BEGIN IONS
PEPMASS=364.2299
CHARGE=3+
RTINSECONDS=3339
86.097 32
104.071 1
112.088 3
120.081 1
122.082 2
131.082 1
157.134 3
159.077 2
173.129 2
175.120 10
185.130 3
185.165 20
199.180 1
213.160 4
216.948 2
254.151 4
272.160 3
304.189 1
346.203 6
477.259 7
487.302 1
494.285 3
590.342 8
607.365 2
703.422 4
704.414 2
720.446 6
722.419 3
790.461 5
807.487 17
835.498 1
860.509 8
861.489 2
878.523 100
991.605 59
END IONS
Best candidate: VLASLIYRR
Probability correct: 99%
Modified residues: none; Elemental formula: C50H87N15O12; Monoisotopic mass: 1089.6659 Da; Mass error: +1.8 ppm; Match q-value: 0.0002; Source protein: Melanocyte protein PMEL (PMEL, P40967); Location: 610-618
Labelled peaks: imm(L/I) (86.097), imm(R-NH3) (112.088), internal AS-CO (131.082), internal LA-CO (157.134), internal AS (159.077), y1 (175.120), internal LA (185.130), a2 (185.165), b2 (213.160), internal LAS-H2O (254.151), internal LAS (272.160), y4 2+ (304.189), y3-NH3 (477.259), y8-H2O 2+ (487.302), y3 (494.285), y4-NH3 (590.342), y4 (607.365), y5-NH3 (703.422), y5 (720.446), y6-NH3 (790.461), y6 (807.487), y7-H2O (860.509), y7-NH3 (861.489), y7 (878.523), y8 (991.605)

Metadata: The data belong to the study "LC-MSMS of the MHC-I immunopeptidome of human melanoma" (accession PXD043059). The sample was prepared from Homo sapiens. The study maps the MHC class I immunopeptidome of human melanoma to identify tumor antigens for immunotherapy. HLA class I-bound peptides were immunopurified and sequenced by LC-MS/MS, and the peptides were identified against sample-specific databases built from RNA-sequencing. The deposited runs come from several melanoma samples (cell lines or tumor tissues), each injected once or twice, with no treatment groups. Sample details: extract: MHC class I immunoprecipitated peptides. No protease was added before measurement. Acquisition was done on orbitrap.